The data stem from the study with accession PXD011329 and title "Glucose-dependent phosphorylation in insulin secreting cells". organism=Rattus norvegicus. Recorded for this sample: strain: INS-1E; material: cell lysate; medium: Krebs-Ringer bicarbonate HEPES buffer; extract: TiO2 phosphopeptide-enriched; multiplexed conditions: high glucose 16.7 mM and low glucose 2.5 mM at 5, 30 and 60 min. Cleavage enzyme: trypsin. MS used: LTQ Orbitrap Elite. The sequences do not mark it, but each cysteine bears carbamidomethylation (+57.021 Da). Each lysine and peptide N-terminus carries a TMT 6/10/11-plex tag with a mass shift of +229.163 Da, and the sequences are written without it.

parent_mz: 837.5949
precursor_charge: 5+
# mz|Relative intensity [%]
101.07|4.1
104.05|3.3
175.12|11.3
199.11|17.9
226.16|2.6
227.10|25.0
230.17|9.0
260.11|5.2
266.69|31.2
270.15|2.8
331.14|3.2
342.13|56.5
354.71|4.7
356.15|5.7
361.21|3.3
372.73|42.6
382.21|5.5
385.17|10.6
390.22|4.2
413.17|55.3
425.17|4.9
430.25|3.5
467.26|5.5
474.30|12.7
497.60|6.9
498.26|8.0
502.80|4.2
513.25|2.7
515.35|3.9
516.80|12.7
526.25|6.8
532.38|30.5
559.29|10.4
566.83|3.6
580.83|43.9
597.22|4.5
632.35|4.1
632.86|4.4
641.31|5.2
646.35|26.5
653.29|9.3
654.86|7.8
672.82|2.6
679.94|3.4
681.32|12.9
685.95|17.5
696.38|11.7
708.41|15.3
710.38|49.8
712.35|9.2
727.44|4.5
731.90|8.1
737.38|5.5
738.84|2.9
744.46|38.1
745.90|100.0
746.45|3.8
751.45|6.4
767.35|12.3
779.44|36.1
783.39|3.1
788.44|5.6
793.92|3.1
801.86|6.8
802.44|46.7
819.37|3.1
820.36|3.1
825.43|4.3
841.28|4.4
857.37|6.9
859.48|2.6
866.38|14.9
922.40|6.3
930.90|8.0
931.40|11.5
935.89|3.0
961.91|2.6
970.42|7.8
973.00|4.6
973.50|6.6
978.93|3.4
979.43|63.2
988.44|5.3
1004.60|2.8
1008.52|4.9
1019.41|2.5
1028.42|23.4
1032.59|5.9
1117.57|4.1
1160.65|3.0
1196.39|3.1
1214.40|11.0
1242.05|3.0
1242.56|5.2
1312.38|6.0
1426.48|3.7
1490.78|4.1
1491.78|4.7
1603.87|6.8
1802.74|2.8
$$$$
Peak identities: 175.12: y1 +R | 532.38: y2 +K | 266.69: y2²⁺ | 744.46: y4 +PD | 372.73: y4²⁺ | 859.48: y5 +D | 430.25: y5²⁺ | 1117.57: y7 +EE | 559.29: y7²⁺ | 681.32: y9²⁺ +ED | 738.84: y10²⁺ +D | 767.35: y11²⁺ +G | 1028.42: y15²⁺ | 685.95: y15³⁺ | 922.40: y22³⁺ | 361.21: b1 +M | 474.30: b2 +L | 708.41: b4 +PH | 354.71: b4²⁺ | 779.44: b5 +A | 390.22: b5²⁺ | 467.26: b7²⁺ +PG | 1032.59: b8 +V | 516.80: b8²⁺ | 1160.65: b9 +Q | 580.83: b9²⁺ | 646.35: b10²⁺ +M | 710.38: b11²⁺ +Q | 1490.78: b12 +A | 745.90: b12²⁺ | 1603.87: b13 +I | 802.44: b13²⁺ | 973.00: b16²⁺ +PED | 1008.52: b17²⁺ +A | 515.35: y2-NH3 | 727.44: y4-NH3 | 801.86: y12-H3PO4²⁺ | 866.38: y13-H3PO4²⁺ | 930.90: y14-H3PO4²⁺ | 979.43: y15-H3PO4²⁺ | 1019.41: y15-H2O²⁺ | 1242.05: y20-H3PO4²⁺ | 737.38: b12-NH3²⁺ | 793.92: b13-NH3²⁺ | 751.45: a5 | 199.11: PE-CO internal | 227.10: PE internal | 260.11: QM internal | 331.14: MQA internal | 342.13: PED internal | 356.15: PEE internal | 382.21: PGVQ internal | 413.17: PEDA internal | 513.25: PGVQM internal | 526.25: PEDAI internal | 641.31: PGVQMQ internal | 101.07: imm. Q | 104.05: imm. M | 230.17: intact tag | 931.40: y14-H3PO4²⁺ M+1 | 973.50: b16²⁺ M+1 | 1242.56: y20-H3PO4²⁺ M+1 | 1491.78: b12 M+1
Top hit: MLPHAPGVQMQAIPEDAIPEES(+79.97)GDEDEEDPDKR (confidence 0.99)
Theoretical neutral mass: 4182.9169 Da
Share of listed intensity explained: 84%
Bonds covered: 22 of 32
Taxon: Rattus norvegicus